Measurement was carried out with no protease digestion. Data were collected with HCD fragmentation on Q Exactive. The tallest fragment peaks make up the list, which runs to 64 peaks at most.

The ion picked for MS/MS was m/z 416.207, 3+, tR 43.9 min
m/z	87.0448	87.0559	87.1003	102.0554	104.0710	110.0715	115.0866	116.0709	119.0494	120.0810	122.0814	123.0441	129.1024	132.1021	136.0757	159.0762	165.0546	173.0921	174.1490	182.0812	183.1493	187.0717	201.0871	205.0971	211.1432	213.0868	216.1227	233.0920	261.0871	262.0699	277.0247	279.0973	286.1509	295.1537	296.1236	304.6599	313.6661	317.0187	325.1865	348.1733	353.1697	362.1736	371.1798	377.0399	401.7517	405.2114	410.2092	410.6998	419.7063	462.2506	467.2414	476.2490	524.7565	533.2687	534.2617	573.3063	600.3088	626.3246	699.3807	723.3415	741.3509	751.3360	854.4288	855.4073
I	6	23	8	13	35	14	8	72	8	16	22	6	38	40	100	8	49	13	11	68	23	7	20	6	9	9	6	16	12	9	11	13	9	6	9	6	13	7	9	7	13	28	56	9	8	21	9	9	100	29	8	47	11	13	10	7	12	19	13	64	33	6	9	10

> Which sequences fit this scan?
REKPDDPLNY (confidence 99%)

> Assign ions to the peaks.
imm N 87.0559 | imm E 102.0554 | imm Y 136.0757 | y1 182.0812 | int. PL-CO 183.1493 | int. PL 211.1432 | int. PD 213.0868 | y2-NH3 279.0973 | b2 286.1509 | y2 296.1236 | b5-H2O^2+ 304.6599 | b5^2+ 313.6661 | int. PLN 325.1865 | b6-H2O^2+ 362.1736 | b6^2+ 371.1798 | b7-H2O^2+ 410.6998 | b7^2+ 419.7063 | b8-H2O^2+ 467.2414 | b8^2+ 476.2490 | b9-NH3^2+ 524.7565 | b9^2+ 533.2687 | b5 626.3246 | b6-H2O 723.3415 | b6 741.3509

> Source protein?
NADH dehydrogenase [ubiquinone] 1 alpha subcomplex subunit 11 (NDUFA11, Q86Y39), residues 81 to 90.